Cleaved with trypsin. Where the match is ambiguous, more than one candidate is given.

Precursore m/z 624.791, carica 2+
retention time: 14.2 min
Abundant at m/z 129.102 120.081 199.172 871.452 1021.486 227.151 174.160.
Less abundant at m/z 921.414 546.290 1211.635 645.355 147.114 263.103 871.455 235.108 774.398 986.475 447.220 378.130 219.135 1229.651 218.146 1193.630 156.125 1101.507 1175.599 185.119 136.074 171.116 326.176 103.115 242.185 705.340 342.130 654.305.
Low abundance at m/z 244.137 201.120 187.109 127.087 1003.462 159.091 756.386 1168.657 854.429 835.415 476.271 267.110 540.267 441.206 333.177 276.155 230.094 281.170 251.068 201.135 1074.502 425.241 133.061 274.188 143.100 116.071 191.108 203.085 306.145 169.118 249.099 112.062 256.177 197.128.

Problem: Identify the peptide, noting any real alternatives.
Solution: FDDPEVVNDAK (confidence 0.99)

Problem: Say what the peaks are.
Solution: 120.081 -> Imm-F, 129.102 -> y1-H2O, 147.114 -> y1, 201.120 -> y2-NH3, 235.108 -> a2, 263.103 -> b2, 333.177 -> y3, 342.130 -> internal DPE, 378.130 -> b3, 425.241 -> internal PEVV, 447.220 -> y4, 546.290 -> y5, 645.355 -> y6, 756.386 -> y7-H2O, 774.398 -> y7, 854.429 -> y8-NH3, 871.452 -> y8, 986.475 -> y9, 1101.507 -> y10

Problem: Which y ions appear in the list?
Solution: y1, y3, y4, y5, y6, y7, y8, y9 and y10.

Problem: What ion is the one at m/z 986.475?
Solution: Ion y9 is the peak at m/z 986.475: the last 9 residues (DPEVVNDAK), charge 1+.

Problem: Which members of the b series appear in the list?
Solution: b2 and b3.

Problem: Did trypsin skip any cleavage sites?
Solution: No missed cleavages.